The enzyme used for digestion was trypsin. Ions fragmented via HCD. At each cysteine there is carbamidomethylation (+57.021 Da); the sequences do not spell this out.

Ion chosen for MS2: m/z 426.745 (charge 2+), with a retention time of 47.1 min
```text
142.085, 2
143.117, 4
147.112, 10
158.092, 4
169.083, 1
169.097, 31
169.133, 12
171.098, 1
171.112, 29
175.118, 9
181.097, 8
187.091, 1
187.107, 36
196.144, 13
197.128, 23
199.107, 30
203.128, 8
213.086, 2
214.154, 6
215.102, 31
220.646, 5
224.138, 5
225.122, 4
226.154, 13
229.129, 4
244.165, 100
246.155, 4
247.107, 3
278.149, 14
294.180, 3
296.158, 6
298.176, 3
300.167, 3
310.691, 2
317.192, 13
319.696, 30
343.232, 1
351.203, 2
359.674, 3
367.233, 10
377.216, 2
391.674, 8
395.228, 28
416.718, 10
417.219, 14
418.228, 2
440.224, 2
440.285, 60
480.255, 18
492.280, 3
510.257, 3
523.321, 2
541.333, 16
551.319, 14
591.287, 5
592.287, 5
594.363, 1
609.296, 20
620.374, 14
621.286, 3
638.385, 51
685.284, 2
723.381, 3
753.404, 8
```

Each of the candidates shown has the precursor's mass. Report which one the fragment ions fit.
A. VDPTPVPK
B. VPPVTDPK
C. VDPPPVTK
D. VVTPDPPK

Answer: A

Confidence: 99%
Ions assigned: y(1) at 147.112; int PV-28 at 169.133; int PT-28 at 171.112; int PT-18 at 181.097; a(2) at 187.107; int PV at 197.128; int PT at 199.107; int DP at 213.086; b(2) at 215.102; y(4)^2+ at 220.646; y(2)-18 at 226.154; y(2) at 244.165; int PTP-18 at 278.149; int PVP at 294.180; int PTP at 296.158; int TPV at 298.176; y(6)-18^2+ at 310.691; y(6)^2+ at 319.696; y(3) at 343.232; int PTPV at 395.228; prec-17^2+ at 418.228; y(4) at 440.285; int PTPVP at 492.280; b(5) at 510.257; y(5)-18 at 523.321; y(5) at 541.333; y(6)-18 at 620.374; y(6) at 638.385